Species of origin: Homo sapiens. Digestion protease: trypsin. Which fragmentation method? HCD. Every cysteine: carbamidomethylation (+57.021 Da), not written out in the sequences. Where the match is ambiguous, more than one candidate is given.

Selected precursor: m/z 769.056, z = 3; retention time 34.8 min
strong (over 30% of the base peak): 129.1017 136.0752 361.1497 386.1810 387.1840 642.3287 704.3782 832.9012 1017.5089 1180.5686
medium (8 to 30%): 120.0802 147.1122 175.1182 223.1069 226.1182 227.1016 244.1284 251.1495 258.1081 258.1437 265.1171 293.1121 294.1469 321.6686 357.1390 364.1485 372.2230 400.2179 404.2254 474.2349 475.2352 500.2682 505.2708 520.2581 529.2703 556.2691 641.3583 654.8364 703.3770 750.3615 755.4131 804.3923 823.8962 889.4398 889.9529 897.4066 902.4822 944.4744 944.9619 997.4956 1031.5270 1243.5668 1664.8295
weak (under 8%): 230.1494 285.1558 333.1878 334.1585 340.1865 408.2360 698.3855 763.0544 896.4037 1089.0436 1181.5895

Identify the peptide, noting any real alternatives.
{"KDGVQLGPSDKYDFLHTAGTR": "99%"}

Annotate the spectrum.
y1	175.12
y3	333.19
y4	404.23
y5	505.27
y6	642.33
y6^2	321.67
y7	755.41
y8	902.48
y9	1017.51
y10	1180.57
y11^2	654.84
y14^2	804.39
y15^2	832.90
y16^2	889.44
y19^2	1031.53
y20^2	1089.04
b2	244.13
b4	400.22
b6	641.36
b7	698.39
b10	997.50
y17-H2O^2	944.47
y17-NH3^2	944.96
b2-H2O	226.12
b2-NH3	227.10
b15-NH3^2	823.90
a4	372.22
prec-H2O^3	763.05
LH internal	251.15
GVQ internal	285.16
GPSD internal	357.14
F immonium	120.08
Y immonium	136.08

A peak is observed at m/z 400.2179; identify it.
At m/z 400.2179: b4, corresponding to the first 4 residues (KDGV), charge 1+.

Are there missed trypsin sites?
Number missed: 2, directly after K1 and K11.

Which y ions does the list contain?
y1, y3, y4, y5, y6, y7, y8, y9, y10, y11, y14, y15, y16, y19 and y20.

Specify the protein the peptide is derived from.
Obscurin (OBSCN, Q5VST9), residues 2681 to 2701.